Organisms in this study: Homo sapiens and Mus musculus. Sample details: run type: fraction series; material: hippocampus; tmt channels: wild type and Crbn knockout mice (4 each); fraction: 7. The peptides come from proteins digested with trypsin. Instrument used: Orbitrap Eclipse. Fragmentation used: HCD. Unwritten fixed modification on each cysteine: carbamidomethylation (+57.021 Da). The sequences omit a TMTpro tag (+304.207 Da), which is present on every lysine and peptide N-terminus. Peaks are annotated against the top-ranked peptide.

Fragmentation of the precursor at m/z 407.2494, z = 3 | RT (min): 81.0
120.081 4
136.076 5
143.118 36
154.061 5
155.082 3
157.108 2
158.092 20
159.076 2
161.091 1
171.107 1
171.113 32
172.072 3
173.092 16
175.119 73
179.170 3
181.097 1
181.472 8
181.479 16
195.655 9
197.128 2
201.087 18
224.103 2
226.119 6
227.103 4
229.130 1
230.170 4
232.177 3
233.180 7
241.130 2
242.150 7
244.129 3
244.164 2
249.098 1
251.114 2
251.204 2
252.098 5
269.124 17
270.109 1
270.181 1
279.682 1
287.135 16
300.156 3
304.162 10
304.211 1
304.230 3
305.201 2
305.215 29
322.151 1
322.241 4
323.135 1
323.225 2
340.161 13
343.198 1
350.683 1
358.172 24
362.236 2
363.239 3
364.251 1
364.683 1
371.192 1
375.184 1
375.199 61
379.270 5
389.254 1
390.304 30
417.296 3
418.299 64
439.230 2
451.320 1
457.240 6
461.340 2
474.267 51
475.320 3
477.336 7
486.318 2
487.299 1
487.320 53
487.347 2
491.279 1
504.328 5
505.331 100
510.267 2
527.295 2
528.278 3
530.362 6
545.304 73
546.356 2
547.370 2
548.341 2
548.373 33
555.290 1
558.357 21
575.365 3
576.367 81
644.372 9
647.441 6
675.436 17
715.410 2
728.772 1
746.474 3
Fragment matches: 143.12 (internal AV-CO) | 157.11 (y1-H2O) | 158.09 (y1-NH3) | 159.08 (internal SA) | 171.11 (internal AV) | 173.09 (internal AE-CO) | 175.12 (y1) | 201.09 (internal AE) | 242.15 (internal AVA) | 270.18 (internal VAV) | 287.14 (y2-NH3) | 300.16 (internal VAE) | 304.16 (y2) | 305.22 (tag ion) | 358.17 (y3-NH3) | 371.19 (internal AVAE) | 375.20 (y3) | 390.30 (a1) | 418.30 (b1) | 457.24 (y4-NH3) | 474.27 (y4) | 477.34 (a2) | 487.32 (b2-H2O) | 505.33 (b2) | 527.30 (y5-H2O) | 528.28 (y5-NH3) | 545.30 (y5) | 548.37 (a3) | 558.36 (b3-H2O) | 576.37 (b3) | 644.37 (y6) | 647.44 (a4) | 675.44 (b4) | 715.41 (y7) | 746.47 (b5)
Candidates:
1. ISAVAVAER: 99%
Calculated mass: 1218.7257 Da | Precursor error: +0.6 ppm | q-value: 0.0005 | Species: Mus musculus | Residues the ladder does not order: none